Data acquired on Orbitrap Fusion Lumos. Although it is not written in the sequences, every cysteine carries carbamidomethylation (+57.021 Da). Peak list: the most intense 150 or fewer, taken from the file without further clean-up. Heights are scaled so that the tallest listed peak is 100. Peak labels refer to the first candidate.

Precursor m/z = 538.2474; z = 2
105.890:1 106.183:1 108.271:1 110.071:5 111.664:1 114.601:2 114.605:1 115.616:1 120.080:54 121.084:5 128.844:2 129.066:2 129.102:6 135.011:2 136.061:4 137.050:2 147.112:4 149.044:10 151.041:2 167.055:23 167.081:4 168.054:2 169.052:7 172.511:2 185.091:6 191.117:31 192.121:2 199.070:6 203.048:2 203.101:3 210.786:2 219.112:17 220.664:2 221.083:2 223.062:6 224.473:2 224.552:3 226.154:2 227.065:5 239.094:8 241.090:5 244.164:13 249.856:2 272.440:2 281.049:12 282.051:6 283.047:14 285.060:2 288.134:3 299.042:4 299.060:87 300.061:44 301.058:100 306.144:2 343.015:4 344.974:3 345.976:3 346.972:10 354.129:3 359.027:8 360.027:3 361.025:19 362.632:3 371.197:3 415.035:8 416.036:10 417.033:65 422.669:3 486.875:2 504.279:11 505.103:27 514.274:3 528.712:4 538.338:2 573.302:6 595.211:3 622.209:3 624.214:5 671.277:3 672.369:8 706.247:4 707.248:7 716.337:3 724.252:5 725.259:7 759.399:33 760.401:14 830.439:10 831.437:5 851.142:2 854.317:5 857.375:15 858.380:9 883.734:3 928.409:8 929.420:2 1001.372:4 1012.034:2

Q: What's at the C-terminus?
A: The residue is lysine (K).

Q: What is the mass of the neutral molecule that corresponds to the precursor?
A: 1074.480 Da = 2 × (m/z − 1.00728).

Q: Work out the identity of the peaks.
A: y1 at 147.11; y2 at 244.16; y4 at 504.28; y5 at 671.28; y7 at 857.38; y8 at 928.41; b2 at 219.11; b3 at 306.14; y1-H2O at 129.10; y2-H2O at 226.15; y5-H3PO4 at 573.30; y6-H3PO4 at 672.37; y7-H3PO4 at 759.40; y8-H3PO4 at 830.44; b3-H2O at 288.13; a2 at 191.12; Imm-F at 120.08; Imm-F+i at 121.08; a2+i at 192.12; y7-H3PO4+i at 760.40; y8-H3PO4+i at 831.44; y7+i at 858.38; y8+i at 929.42

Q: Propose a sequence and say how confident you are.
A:
1. FASVS[Phospho]PYPK: 99%